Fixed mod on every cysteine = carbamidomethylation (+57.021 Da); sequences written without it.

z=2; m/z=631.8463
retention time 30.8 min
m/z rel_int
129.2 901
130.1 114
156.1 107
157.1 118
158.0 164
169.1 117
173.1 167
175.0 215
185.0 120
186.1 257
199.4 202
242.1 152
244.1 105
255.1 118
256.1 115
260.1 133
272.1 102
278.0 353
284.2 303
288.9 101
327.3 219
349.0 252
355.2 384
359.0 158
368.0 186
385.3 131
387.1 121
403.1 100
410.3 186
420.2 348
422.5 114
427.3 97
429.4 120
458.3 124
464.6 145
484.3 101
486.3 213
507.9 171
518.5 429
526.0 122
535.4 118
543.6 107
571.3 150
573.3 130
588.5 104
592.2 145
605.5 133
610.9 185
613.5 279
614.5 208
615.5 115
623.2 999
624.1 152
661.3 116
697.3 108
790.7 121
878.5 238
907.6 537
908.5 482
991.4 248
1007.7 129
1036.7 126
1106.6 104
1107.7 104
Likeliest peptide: RVYSSVGELPR (high)
Mods: none
Theoretical neutral mass: 1261.6779 Da
Precursor error: +0.1 ppm
Bond coverage: 5 of 10
From protein: Small ribosomal subunit protein uS8 (rpsH, A0A1S1PAI5)
Residues: 85-95
Residues whose order the peaks leave open: V2-V6, G7-E8
Peak annotations:
- a1, 129.2
- y1-H2O, 157.1
- y1-NH3, 158.0
- y1, 175.0
- y2-NH3, 255.1
- y2, 272.1
- y3, 385.3
- y5, 571.3
- precursor-H2O++, 623.2
- b8, 878.5
- b9, 991.4
- y10, 1106.6

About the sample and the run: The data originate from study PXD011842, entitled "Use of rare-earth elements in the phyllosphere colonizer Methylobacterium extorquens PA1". Species: Methylorubrum extorquens PA1. Sample details: strain: PA1; material: bacterial cells; setting: in planta (Arabidopsis thaliana phyllosphere). Proteins were cut into peptides with trypsin. Mass spectrometer Orbitrap Fusion, fragmentation HCD. The fragment scans are low resolution (about ±0.5 m/z).